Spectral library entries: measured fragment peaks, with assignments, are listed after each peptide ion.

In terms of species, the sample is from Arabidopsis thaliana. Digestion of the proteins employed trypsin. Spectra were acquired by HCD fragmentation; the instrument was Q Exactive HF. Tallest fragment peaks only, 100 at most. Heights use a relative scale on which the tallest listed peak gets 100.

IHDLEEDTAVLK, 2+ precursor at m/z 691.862
(110.071,19) = immonium H
(116.976,3)
(120.081,6)
(120.536,3)
(129.102,15) = y1-H2O
(130.086,13) = y1-NH3
(136.076,4)
(147.113,18) = y1
(166.061,47)
(175.119,16)
(191.823,3)
(201.124,6) = int(DL-CO)
(223.155,17) = a2
(229.119,3) = int(DL)
(234.123,31)
(246.157,3)
(249.126,5)
(251.151,100) = b2
(253.094,16) = int(HD)
(260.195,29) = y2
(277.117,5)
(302.091,29)
(323.050,3)
(327.172,3)
(332.109,4)
(359.263,5) = y3
(366.178,43) = b3
(394.174,5)
(430.301,4) = y4
(445.194,4)
(479.263,11) = b4
(497.113,4)
(503.727,3) = b9-H2O 2+
(530.288,5)
(531.350,14) = y5
(587.305,13)
(608.301,5) = b5
(626.313,4) = y11-H2O 2+
(635.320,71) = y11 2+
(646.376,4) = y6
(682.862,4) = prec-H2O 2+
(700.387,4)
(774.308,6)
(775.419,6) = y7
(825.325,14)
(826.317,3)
(886.453,5) = y8-H2O
(904.456,12) = y8
(905.476,5)
(911.361,4)
(953.439,3)
(1010.443,3)
(1017.539,20) = y9
(1024.460,16) = b9
(1123.525,15) = b10
(1132.572,81) = y10
(1133.589,21)
Match probability: 0.99

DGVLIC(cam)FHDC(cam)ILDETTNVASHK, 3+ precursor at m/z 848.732
(102.055,9) = immonium E
(110.071,8) = immonium H
(115.087,5)
(120.081,11) = immonium F
(129.102,32) = y1-H2O
(130.065,32)
(130.086,10) = y1-NH3
(133.043,4) = immonium C(cam)
(136.076,22)
(147.113,30) = y1
(157.133,39)
(159.092,11)
(173.055,5) = b2
(183.149,9)
(185.092,5)
(185.128,57)
(199.181,6) = int(LI-CO)
(227.104,25)
(227.175,4) = int(LI)
(233.128,11)
(244.129,30) = a3
(260.197,11)
(261.124,4)
(272.124,100) = b3
(274.121,5) = int(IC(cam))
(284.172,8) = y2
(298.212,21)
(301.972,16)
(317.219,5)
(333.192,5)
(340.186,15)
(357.216,4) = a4
(369.249,5)
(371.201,9) = y3
(385.208,50) = b4
(390.166,9)
(442.246,16) = y4
(488.292,5)
(498.290,13) = b5
(551.267,4) = y10 2+
(558.792,12)
(559.297,17)
(602.810,4)
(607.802,4) = y11 2+
(608.308,5) = y11 2+ M+1
(637.816,6)
(654.310,6)
(655.351,9) = y6
(698.335,4)
(711.778,9)
(726.785,12)
(735.800,4)
(756.404,18) = y7
(758.367,10)
(785.828,9)
(792.374,5)
(793.380,9)
(800.330,17)
(857.450,17) = y8
(863.414,5)
(870.399,12) = y15 2+
(905.440,6)
(906.440,14)
(934.440,4)
(943.974,5)
(944.431,10)
(946.395,9)
(947.477,5)
(948.474,12)
(968.471,5) = y9-H2O
(972.509,5)
(973.015,14)
(974.490,4)
(978.513,4)
(986.485,16) = y9
(1020.511,4)
(1023.041,17)
(1023.948,36) = y17 2+
(1059.485,5)
(1061.424,4)
(1071.985,4) = y18-NH3 2+
(1080.500,27) = y18 2+
(1087.546,12)
(1101.513,30) = y10
(1114.569,5)
(1115.567,10)
(1116.582,21)
(1123.078,20)
(1130.577,5)
(1137.050,21) = y19 2+
(1137.534,27)
(1143.520,4)
(1179.616,9)
(1203.604,10)
(1204.605,15)
(1209.591,4)
(1214.600,17) = y11
(1218.511,4)
(1330.590,12) = b11
(1334.652,5)
Match probability: 0.99

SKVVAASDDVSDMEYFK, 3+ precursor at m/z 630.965
(120.072,6)
(120.081,100) = immonium F
(122.652,4)
(129.102,20) = y1-H2O
(130.086,4) = y1-NH3
(136.076,47) = immonium Y
(147.113,7) = y1
(187.107,5)
(191.118,55)
(203.065,5)
(216.134,4) = b2
(219.112,25)
(234.146,4)
(249.161,37)
(258.091,9)
(277.154,8) = y2-NH3
(283.143,19)
(294.180,16) = y2
(302.072,18)
(302.113,9)
(311.136,4)
(315.197,4) = b3
(318.093,5) = int(SDD)
(341.192,5)
(360.883,4)
(371.174,38)
(386.868,25)
(404.877,6)
(414.274,4) = b4
(457.246,5) = y3
(484.259,40)
(527.745,7)
(551.262,5)
(605.273,4)
(626.209,4)
(664.347,5)
(665.343,5)
(717.324,8) = y5
(741.359,16)
(769.365,17)
(832.354,8) = y6
(851.341,6)
(873.431,30) = b9
(894.404,38)
(919.388,45) = y7
(950.399,6)
(1041.466,22)
(1054.482,34)
Match probability: 0.99